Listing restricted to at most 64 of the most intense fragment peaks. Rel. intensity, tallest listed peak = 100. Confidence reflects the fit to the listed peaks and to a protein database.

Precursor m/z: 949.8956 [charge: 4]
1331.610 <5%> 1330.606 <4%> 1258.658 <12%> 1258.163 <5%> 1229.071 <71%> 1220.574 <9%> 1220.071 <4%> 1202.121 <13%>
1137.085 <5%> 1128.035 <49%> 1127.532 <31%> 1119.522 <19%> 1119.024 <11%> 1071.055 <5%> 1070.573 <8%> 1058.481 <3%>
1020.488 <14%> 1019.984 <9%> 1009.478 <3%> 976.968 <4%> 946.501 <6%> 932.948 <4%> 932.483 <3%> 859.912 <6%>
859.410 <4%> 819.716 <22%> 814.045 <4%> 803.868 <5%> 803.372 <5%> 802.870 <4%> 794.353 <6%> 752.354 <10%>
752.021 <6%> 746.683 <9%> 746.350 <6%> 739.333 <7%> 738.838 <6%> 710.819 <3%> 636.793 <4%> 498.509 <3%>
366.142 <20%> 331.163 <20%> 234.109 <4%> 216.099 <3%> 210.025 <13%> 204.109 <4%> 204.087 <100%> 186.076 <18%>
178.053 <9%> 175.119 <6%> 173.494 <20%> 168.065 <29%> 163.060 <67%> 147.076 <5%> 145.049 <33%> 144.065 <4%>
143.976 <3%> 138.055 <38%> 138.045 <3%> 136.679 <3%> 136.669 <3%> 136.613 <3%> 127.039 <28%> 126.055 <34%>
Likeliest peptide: TN[Glycan:HexNAc2Hex7]SSFIQGFVDHVKEDC[Carbamidomethyl]DR as its M+2 isotope 0.90
Monoisotopic mass: 3793.5406 Da
Intensity explained: 55%
Cleavages seen: 8 of 18
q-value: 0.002
Source protein: Prosaposin (Psap, Q61207)
Protein positions: 213-231
Taxon: Mus musculus
Assigned peaks: 138.055 is ox HexNAc fragment | 144.065 is ox HexNAc fragment | 168.065 is ox HexNAc-2H2O | 175.119 is y1 | 186.076 is ox HexNAc-H2O | 204.087 is ox HexNAc | 216.099 is b2 | 366.142 is ox HexHexNAc | 636.793 is y10++ | 738.838 is y12++ | 739.333 is y12++ isotope | 752.021 is Y0+++ | 752.354 is Y0+++ isotope | 794.353 is y13-NH3++ | 802.870 is y13++ | 803.372 is y13++ isotope | 803.868 is y13++ 2nd isotope | 819.716 is Y1+++ | 859.410 is y14++ | 859.912 is y14++ isotope | 932.948 is y15++ | 1019.984 is y17++ | 1020.488 is y17++ isotope | 1058.481 is y8 | 1127.532 is Y0++ | 1128.035 is Y0++ isotope | 1229.071 is Y1++ | 1330.606 is Y2++

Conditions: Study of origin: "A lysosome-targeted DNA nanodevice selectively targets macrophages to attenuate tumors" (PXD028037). Sample organism: Mus musculus. The peptides result from digestion with trypsin. Run on Orbitrap Fusion Lumos, fragmented with HCD.